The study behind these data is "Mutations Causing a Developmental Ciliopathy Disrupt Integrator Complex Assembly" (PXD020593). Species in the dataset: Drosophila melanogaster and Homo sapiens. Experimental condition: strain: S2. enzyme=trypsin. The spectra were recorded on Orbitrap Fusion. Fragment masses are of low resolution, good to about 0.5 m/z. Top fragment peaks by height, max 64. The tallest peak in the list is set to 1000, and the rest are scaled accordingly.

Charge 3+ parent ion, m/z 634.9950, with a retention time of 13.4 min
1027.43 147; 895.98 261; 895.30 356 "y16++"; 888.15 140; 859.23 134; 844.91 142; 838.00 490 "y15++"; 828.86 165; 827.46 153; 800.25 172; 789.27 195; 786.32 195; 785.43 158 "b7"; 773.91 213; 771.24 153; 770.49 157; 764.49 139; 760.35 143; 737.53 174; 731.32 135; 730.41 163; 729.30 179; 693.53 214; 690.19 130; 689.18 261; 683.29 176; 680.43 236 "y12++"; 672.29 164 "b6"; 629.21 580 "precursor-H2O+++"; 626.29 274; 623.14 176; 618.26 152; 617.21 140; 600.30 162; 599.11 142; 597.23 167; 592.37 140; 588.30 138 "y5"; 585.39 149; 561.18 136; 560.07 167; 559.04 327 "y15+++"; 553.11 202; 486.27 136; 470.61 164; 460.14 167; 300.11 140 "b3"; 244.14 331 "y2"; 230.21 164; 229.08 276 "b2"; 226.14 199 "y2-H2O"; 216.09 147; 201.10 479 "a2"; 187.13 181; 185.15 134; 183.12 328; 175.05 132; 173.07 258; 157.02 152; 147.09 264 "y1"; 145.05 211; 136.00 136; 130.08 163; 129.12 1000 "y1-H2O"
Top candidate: LDAEDKIKDATDESKPK
Confidence: 99%
Modified residues: none | Chemical formula: C80H135N21O32 | Calculated monoisotopic mass: 1901.9582 Da | Matched intensity: 38% | Bonds covered: 9 of 16 | Source protein: Protein DEK (Dek, Q8T0D3) | Residues: 150-166 | Order not fixed by the main ion series: E4-D5, K8-D12, E13-K15